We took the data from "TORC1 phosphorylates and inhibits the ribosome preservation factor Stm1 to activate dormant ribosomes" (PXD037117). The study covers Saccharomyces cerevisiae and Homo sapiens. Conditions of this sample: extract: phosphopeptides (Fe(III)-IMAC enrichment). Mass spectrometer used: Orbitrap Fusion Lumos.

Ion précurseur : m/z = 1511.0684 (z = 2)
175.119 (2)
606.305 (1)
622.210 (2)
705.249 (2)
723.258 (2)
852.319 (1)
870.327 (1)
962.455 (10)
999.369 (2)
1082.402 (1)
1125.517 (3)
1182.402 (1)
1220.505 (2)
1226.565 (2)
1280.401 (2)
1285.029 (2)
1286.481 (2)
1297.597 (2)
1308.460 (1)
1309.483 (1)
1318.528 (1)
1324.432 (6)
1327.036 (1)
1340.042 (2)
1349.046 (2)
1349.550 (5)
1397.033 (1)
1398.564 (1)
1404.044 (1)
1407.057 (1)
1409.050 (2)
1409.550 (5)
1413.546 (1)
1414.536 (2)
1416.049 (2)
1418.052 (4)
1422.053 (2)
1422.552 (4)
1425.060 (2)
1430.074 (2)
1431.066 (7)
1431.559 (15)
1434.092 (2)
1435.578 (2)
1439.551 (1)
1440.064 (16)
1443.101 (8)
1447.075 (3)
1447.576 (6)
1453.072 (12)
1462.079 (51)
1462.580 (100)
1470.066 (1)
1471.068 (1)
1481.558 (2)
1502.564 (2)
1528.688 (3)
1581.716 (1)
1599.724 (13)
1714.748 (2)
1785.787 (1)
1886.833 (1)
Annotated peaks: nothing assigned
Peptide matches: no peptide assigned